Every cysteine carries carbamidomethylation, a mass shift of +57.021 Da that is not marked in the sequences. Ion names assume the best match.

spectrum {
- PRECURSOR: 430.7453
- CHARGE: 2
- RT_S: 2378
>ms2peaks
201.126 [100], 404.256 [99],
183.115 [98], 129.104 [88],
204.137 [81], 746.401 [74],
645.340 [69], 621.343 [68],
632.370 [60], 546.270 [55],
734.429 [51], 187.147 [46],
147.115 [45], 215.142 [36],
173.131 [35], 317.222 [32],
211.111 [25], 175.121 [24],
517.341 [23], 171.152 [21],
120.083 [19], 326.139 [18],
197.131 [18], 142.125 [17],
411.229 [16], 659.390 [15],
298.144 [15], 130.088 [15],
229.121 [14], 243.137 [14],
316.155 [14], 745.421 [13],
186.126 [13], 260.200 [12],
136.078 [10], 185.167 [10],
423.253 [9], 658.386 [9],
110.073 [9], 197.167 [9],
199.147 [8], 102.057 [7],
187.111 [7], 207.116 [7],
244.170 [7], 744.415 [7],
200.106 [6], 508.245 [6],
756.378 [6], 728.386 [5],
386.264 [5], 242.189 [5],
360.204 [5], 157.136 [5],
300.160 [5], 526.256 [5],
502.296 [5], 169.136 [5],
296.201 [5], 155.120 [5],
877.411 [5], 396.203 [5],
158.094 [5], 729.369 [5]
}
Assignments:
mz,ion
102.057,a1
129.104,y1-18
130.088,y1-17
147.115,y1
186.126,y2-18
187.111,y2-17
201.126,a2
204.137,y2
211.111,b2-18
229.121,b2
316.155,a3
317.222,y3
326.139,b3-18
404.256,y4
517.341,y5
526.256,b5-18
632.370,y6
Top hit: EVDISIGK 0.99
Modified residues: none | Theoretical neutral mass: 859.4651 Da | Error: +12.7 ppm | Intensity explained: 42% | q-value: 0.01 | Species: Carnobacterium maltaromaticum | Neutral mass: 859.476 Da | Stretches of unproven order: E1-V2

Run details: Experimental condition: material: bacterial cells; medium: meat simulation medium; time: exponential growth phase. Digestion enzyme: trypsin. These are HCD spectra acquired on Q Exactive HF-X.